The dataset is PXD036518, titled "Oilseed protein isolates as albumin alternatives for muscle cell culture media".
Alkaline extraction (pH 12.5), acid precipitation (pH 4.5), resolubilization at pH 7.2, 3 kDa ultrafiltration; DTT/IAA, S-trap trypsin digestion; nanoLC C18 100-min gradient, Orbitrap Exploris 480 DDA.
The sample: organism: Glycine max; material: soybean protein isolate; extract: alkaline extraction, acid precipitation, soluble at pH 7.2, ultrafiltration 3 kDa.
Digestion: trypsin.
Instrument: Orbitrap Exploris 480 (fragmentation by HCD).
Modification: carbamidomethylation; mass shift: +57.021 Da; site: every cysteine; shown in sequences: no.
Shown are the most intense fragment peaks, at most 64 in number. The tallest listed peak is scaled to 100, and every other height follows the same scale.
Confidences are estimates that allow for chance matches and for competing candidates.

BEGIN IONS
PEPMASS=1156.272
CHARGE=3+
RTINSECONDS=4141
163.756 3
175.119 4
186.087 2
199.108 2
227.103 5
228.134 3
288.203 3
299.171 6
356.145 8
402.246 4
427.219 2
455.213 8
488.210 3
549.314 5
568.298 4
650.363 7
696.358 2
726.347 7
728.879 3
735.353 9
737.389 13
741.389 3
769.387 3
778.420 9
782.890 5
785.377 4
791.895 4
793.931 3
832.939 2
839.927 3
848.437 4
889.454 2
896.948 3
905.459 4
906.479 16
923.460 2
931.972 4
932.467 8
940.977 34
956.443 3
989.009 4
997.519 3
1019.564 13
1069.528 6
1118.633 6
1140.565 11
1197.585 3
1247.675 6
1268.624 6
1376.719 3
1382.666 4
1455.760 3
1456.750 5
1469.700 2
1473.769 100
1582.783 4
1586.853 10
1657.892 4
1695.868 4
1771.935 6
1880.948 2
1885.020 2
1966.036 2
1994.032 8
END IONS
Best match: TN[Deamidated]DRPSIGNLAGANSLLNALPEEVIQQTFNLR, 0.95
Matched intensity: 97%; Bond coverage: 25 of 31; Organism: Glycine max; Observed mass: 3465.794 Da; Order not shown by the fragments: T1-R4, P5-I7, G8-N9
Explained peaks:
1473.769 y12
940.977 b19^2
906.479 y7
1019.564 y8
737.389 y12^2
1140.565 b11
1586.853 y13
735.353 b15^2
778.420 y6
1994.032 b20
455.213 int(PEEV)
932.467 b19-NH3^2
356.145 int(PEE)
650.363 y5
726.347 b15-H2O^2
1118.633 y9
1069.528 b10
1247.675 y10
1268.624 b13
1771.935 y15
299.171 int(NLA)
227.103 int(PE)
549.314 y4
1456.750 y12-NH3
782.890 b16-H2O^2
175.119 y1
1582.783 b16
1382.666 b14
785.377 b7
905.459 b18^2
1657.892 y14
791.895 b16^2
402.246 y3
989.009 b20-NH3^2
848.437 b17^2
1695.868 b17
931.972 b19-H2O^2
568.298 int(PEEVI)
488.210 b4
1376.719 y11
1455.760 y12-H2O
956.443 b9
896.948 b18-NH3^2
288.203 y2
793.931 y13^2
997.519 b20^2
228.134 int(NL)
1197.585 b12
839.927 b17-NH3^2
728.879 y12-NH3^2
186.087 int(AN)
1469.700 b15
1880.948 b19
1885.020 y16
1966.036 a20
889.454 y7-NH3
696.358 int(PEEVIQ)
199.108 int(PE-CO)